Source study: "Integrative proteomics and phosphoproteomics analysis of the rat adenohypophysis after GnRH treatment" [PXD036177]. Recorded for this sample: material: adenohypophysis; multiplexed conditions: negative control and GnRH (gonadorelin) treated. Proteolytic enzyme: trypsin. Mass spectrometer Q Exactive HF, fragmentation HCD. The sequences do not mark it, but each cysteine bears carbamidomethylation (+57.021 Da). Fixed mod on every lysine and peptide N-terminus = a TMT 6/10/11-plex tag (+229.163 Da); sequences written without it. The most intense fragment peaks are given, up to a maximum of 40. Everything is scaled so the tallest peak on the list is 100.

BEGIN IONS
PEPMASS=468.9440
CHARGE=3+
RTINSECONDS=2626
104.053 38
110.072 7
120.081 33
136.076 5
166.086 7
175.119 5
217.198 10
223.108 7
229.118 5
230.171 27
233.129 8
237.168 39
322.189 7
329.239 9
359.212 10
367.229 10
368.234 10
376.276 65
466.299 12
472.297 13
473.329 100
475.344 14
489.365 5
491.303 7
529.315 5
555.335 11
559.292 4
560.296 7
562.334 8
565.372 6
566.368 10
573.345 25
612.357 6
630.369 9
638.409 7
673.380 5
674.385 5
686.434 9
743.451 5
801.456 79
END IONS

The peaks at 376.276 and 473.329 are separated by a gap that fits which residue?
The gap comes to 97.053. The residue that fits is proline (P), residue mass 97.053.

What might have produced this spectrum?
ELTLDMPK
Certainty: 99%

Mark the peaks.
| m/z | ion |
|---|---|
| 376.276 | y1+ |
| 473.329 | y2+ |
| 237.168 | y2++ |
| 359.212 | b1+ |
| 472.297 | b2+ |
| 573.345 | b3+ |
| 686.434 | b4+ |
| 801.456 | b5+ |
| 555.335 | b3-H2O+ |
| 229.118 | internal LD |
| 104.053 | imm M |
| 230.171 | cleaved tag |

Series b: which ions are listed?
b1, b2, b3, b4 and b5.